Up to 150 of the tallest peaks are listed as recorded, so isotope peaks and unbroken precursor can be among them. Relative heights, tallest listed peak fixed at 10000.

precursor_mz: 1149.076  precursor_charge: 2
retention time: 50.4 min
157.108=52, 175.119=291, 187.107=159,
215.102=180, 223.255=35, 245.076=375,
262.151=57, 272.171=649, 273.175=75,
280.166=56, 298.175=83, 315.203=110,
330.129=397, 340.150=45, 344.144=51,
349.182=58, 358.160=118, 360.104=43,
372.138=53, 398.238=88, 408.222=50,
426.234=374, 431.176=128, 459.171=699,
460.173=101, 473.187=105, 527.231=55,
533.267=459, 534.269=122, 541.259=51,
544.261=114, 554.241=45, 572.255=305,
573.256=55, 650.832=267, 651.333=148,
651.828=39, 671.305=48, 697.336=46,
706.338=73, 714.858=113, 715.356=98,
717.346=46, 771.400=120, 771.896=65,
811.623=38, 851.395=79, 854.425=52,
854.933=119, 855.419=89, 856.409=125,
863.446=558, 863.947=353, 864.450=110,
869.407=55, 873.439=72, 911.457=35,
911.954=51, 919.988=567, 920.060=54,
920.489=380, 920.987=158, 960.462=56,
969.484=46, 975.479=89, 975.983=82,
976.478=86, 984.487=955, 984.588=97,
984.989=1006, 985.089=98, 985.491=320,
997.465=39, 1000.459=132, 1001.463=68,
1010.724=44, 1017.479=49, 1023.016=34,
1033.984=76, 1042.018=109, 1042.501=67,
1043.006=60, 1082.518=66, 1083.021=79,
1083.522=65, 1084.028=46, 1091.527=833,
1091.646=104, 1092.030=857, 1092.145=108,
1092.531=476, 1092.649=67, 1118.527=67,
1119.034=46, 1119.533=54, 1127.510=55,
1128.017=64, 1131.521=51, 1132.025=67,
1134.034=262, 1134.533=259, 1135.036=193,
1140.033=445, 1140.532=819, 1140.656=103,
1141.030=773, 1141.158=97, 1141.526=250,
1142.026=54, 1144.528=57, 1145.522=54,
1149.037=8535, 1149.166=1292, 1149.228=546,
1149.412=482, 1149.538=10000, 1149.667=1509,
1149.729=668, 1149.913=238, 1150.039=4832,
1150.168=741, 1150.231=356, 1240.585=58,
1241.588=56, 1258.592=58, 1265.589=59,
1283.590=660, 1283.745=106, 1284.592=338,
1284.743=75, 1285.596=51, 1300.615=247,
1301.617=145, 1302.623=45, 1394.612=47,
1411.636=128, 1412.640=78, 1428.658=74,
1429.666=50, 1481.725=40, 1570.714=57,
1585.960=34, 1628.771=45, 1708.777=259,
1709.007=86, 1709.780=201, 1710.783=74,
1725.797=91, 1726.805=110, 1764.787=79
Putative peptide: DVDELPSLQPSVGSPSRPSSSR
Probability: 99%
Modifications: none; Elemental formula: C95H157N29O37; Calculated mass: 2296.1295 Da; From protein: Striatin (STRN, O43815); Location: 363-384; Precursor neutral mass: 2296.137 Da; Order not shown by the fragments: D1-V2, P6-S7, P10-R17, P18-S19
Annotation: {"459.171": "b4", "919.988": "y18(2+)", "863.446": "y17(2+)", "533.267": "y5", "330.129": "b3", "920.489": "y18(2+)+i", "426.234": "int PSLQ", "863.947": "y17(2+)+i", "572.255": "b5", "175.119": "y1", "650.832": "y13(2+)", "215.102": "b2", "187.107": "a2", "920.987": "y18(2+)+2i", "651.333": "y13(2+)+i", "431.176": "a4", "534.269": "y5+i", "771.400": "y15(2+)", "854.933": "y17-17(2+)", "358.160": "int DEL", "544.261": "a5", "714.858": "y14(2+)", "864.450": "y17(2+)+2i", "1042.018": "y20(2+)", "460.173": "b4+i", "715.356": "y14(2+)+i", "298.175": "int LPS", "771.896": "y15(2+)+i", "349.182": "y3", "262.151": "y2", "280.166": "int LPS-18", "573.256": "b5+i", "157.108": "y1-18", "344.144": "int VDE", "554.241": "b5-18", "340.150": "int DEL-18"}

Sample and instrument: The origin of the sample is Homo sapiens. Recorded for this sample: clinical group: histologically normal; time: adult; material: CD8+ T cells; extract: basic reversed-phase peptide fractionation; method: basic reversed-phase fractionation, LTQ Orbitrap Elite; fraction: 05. Proteins were digested with trypsin. Fragmentation method: HCD.